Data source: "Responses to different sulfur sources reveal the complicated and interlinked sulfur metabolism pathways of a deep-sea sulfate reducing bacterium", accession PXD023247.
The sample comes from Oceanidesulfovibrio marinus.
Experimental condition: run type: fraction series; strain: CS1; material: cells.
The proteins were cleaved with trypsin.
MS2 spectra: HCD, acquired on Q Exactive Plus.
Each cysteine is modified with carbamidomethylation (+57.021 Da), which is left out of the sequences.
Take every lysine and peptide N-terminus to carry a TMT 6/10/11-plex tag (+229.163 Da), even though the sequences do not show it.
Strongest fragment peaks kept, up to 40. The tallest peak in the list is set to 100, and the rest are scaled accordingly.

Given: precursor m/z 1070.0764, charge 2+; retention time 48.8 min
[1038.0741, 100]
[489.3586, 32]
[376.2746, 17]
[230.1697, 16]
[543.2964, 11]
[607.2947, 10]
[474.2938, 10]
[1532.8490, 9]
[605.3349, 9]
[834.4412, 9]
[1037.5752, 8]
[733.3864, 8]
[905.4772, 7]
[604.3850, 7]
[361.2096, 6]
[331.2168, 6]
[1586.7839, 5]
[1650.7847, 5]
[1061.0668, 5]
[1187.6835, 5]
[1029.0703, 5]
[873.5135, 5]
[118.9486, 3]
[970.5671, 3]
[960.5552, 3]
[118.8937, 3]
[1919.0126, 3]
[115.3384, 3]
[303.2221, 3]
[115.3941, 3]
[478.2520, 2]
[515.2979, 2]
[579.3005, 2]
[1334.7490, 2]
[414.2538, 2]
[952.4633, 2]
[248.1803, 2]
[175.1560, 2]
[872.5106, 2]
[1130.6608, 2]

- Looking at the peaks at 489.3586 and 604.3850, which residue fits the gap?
  The residue matching the gap of 115.0264 is aspartate (D), residue mass 115.0269.

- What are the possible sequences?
  TM(+15.99)EPTFGGINLEDIK [99%]

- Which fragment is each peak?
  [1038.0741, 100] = precursor-CH4SO++
[489.3586, 32] = y2
[376.2746, 17] = y1
[230.1697, 16] = intact tag
[543.2964, 11] = b3-CH4SO
[607.2947, 10] = b3
[474.2938, 10] = unassigned
[1532.8490, 9] = y12
[605.3349, 9] = unassigned
[834.4412, 9] = unassigned
[1037.5752, 8] = unassigned
[733.3864, 8] = unassigned
[905.4772, 7] = unassigned
[604.3850, 7] = y3
[361.2096, 6] = unassigned
[331.2168, 6] = b1
[1586.7839, 5] = b13-CH4SO
[1650.7847, 5] = b13
[1061.0668, 5] = precursor-H2O++
[1187.6835, 5] = y9
[1029.0703, 5] = unassigned
[873.5135, 5] = unassigned
[118.9486, 3] = unassigned
[970.5671, 3] = unassigned
[960.5552, 3] = y6
[118.8937, 3] = unassigned
[1919.0126, 3] = unassigned
[115.3384, 3] = unassigned
[303.2221, 3] = a1
[115.3941, 3] = unassigned
[478.2520, 2] = b2
[515.2979, 2] = unassigned
[579.3005, 2] = a3
[1334.7490, 2] = y10
[414.2538, 2] = b2-CH4SO
[952.4633, 2] = b6
[248.1803, 2] = unassigned
[175.1560, 2] = unassigned
[872.5106, 2] = unassigned
[1130.6608, 2] = y8

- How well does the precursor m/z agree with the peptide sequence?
  The theoretical value, m/z 1070.0740, yields a relative error of +2.2 ppm.

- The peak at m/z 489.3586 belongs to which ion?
  Ion: y2. m/z: 489.3586. Corresponds to the last 2 residues (IK), charge 1+.